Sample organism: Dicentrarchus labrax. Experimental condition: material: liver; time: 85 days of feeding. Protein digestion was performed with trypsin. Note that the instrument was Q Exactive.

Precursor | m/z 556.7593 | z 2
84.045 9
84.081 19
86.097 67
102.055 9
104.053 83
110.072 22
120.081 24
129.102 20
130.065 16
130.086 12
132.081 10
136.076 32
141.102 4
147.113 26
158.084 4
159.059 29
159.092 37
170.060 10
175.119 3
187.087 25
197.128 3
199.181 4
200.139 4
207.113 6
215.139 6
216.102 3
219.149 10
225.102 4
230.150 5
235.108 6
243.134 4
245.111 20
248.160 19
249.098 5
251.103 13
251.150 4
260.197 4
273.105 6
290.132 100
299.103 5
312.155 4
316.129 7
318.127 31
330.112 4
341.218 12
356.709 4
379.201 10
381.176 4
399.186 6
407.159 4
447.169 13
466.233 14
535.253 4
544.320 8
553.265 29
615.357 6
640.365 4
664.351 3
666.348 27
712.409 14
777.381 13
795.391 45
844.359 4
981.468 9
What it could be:
  MWEISSMTK [99%]
Formula: C48H77N11O15S2 | Theoretical neutral mass: 1111.5042 Da | Matched intensity: 64% | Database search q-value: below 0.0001 | Residues whose order the peaks leave open: none
Peak identities:
84.045 9 E-18 immonium
84.081 19 K-17 immonium
86.097 67 L/I immonium
102.055 9 E immonium
104.053 83 M immonium
110.072 22 ?
120.081 24 ?
129.102 20 y1-18
130.065 16 ?
130.086 12 y1-17
132.081 10 ?
136.076 32 ?
141.102 4 ?
147.113 26 y1
158.084 4 ?
159.059 29 ?
159.092 37 W immonium
170.060 10 ?
175.119 3 ?
187.087 25 ?
197.128 3 ?
199.181 4 ?
200.139 4 ?
207.113 6 ?
215.139 6 internal-EI-28
216.102 3 ?
219.149 10 ?
225.102 4 ?
230.150 5 y2-18
235.108 6 ?
243.134 4 internal-EI
245.111 20 ?
248.160 19 y2
249.098 5 ?
251.103 13 ?
251.150 4 ?
260.197 4 ?
273.105 6 ?
290.132 100 a2
299.103 5 ?
312.155 4 ?
316.129 7 internal-WE
318.127 31 b2
330.112 4 ?
341.218 12 ?
356.709 4 ?
379.201 10 y3
381.176 4 ?
399.186 6 ?
407.159 4 internal-SSMT
447.169 13 b3
466.233 14 y4
535.253 4 y5-18
544.320 8 ?
553.265 29 y5
615.357 6 ?
640.365 4 ?
664.351 3 ?
666.348 27 y6
712.409 14 ?
777.381 13 y7-18
795.391 45 y7
844.359 4 ?
981.468 9 y8